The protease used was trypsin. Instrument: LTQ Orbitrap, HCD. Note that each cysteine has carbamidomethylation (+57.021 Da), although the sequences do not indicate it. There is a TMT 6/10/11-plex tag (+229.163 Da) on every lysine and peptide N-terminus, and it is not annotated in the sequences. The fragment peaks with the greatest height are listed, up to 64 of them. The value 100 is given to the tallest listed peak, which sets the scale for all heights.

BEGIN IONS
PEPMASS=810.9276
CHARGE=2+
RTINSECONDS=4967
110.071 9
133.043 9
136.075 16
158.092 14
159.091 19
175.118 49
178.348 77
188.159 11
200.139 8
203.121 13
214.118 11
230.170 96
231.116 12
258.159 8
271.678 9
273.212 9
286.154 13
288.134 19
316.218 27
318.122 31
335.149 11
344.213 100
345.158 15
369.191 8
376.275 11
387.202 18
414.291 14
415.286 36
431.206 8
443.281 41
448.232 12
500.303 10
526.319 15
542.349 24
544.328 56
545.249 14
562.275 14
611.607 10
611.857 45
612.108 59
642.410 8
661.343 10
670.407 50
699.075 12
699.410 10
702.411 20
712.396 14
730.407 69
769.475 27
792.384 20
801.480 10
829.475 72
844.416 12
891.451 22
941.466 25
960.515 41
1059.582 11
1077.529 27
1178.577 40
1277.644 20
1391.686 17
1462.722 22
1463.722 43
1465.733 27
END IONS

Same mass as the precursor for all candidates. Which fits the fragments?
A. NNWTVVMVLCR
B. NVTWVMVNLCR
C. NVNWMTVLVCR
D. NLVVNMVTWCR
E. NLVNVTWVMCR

Chosen: B (NVTWVMVNLCR).

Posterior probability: 99%
Peak identities: 133.043: imm(C(cam)), 158.092: y1-17, 159.091: imm(W), 175.118: y1, 203.121: internal-VM-28, 214.118: internal-VN, 230.170: whole tag, 231.116: internal-VM, 258.159: internal-WV-28, 286.154: internal-WV, 288.134: internal-TW, 316.218: a1, 318.122: y2-17, 335.149: y2, 344.213: b1, 345.158: internal-MVN, 369.191: internal-VTW-18, 387.202: internal-VTW, 415.286: a2, 431.206: y3-17, 443.281: b2, 448.232: y3, 526.319: b3-18, 544.328: b3, 545.249: y4-17, 562.275: y4, 661.343: y5, 702.411: a4, 712.396: b4-18, 730.407: b4, 792.384: y6, 801.480: a5, 829.475: b5, 891.451: y7, 960.515: b6, 1059.582: b7, 1077.529: y8, 1178.577: y9, 1277.644: y10
Likely also present: ALQQVIQDYTTPPNEELSR (3+), giving 414.291: b2, 542.349: b3, 670.407: b4, 769.475: b5, 844.416: y7, 941.466: y8